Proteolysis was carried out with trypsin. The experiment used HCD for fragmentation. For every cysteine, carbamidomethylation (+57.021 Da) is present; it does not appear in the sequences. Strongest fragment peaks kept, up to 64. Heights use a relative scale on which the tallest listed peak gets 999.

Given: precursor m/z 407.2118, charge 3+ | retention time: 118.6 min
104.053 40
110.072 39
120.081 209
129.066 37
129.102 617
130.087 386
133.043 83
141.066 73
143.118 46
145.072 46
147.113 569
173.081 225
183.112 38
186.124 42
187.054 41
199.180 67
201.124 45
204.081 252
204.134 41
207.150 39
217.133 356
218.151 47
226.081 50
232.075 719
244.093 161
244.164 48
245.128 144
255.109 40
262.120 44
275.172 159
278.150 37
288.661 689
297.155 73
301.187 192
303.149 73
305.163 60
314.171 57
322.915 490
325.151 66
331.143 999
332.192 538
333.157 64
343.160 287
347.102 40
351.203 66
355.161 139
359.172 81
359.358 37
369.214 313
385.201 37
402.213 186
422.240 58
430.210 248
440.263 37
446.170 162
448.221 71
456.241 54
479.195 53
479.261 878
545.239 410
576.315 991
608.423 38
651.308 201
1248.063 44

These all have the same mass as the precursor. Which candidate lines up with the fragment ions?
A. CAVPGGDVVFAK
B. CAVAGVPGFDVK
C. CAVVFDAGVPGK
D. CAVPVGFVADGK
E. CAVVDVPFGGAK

Option E: CAVVDVPFGGAK.

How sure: 0.99
Annotated peaks:
120.081  F immonium
129.066  internal GA
129.102  y1-H2O
130.087  y1-NH3
133.043  a1
147.113  y1
201.124  y2-NH3
204.081  a2
217.133  internal PF-CO
218.151  y2
232.075  b2
245.128  internal PF
262.120  internal FGG
275.172  y3
288.661  y6 2+
303.149  a3
314.171  internal VVD
331.143  b3
332.192  y4
333.157  internal FGGA
359.172  internal PFGG
430.210  b4
479.261  y5
545.239  b5
576.315  y6